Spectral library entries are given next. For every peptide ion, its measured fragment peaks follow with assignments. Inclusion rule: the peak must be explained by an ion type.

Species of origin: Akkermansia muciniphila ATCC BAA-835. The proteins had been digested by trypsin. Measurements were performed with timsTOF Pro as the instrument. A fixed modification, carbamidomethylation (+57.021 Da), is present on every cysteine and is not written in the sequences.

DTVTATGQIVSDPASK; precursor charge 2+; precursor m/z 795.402
1589.802[999] p
604.292[792] y6
703.357[720] y7
1001.524[581] y10
1274.652[524] y13
589.280[512] b6
470.223[404] b5-H2O
402.235[385] y4
399.187[337] b4-H2O
417.198[324] b4
687.361[289] y14++
298.138[286] b3-H2O
1102.568[282] y11
517.258[266] y5
571.266[226] b6-H2O
816.441[221] y8
628.294[219] b7-H2O
629.323[217] y13-NH3++
786.388[217] p-H2O++
637.833[211] y13++
887.442[190] b9
774.365[185] b8
316.153[142] b3
217.083[125] b2
757.348[123] b8-NH3
869.430[66] b9-H2O
488.230[60] b5
561.281[56] a6
ID confidence: confident, 99%

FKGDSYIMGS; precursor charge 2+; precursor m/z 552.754
811.394[999] b7
698.311[528] b6
942.437[286] b8
783.401[180] a7
294.111[119] y3
276.101[74] y3-H2O
680.305[70] b6-H2O
423.151[60] internal GDSY
535.254[56] b5
999.461[52] b9
793.384[47] b7-H2O
670.315[41] a6
448.211[37] b4
811.330[37] y8-H2O
407.195[34] y4
639.276[31] y6-H2O
500.233[28] b9++
491.227[22] b9-H2O++
245.132[21] internal IM
276.168[20] b2
924.418[16] b8-H2O
ID confidence: confident, 99%

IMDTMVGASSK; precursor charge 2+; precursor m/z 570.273
895.416[999] y9
1026.458[329] y10
449.233[317] y5
1139.543[290] p
548.302[263] y6
679.341[254] y7
780.389[241] y8
360.159[143] b3
461.204[114] b4
217.139[95] a2
877.400[74] y9-H2O
592.242[73] b5
321.178[71] y3
217.080[52] internal DT
504.727[51] y10-H2O++
691.311[45] b6
561.266[42] p-H2O++
330.109[42] internal MDT-H2O
392.216[32] y4
443.194[30] b4-H2O
431.223[25] y5-H2O
1008.454[25] y10-H2O
348.120[23] internal MDT
762.387[18] y8-H2O
ID confidence: confident, 99%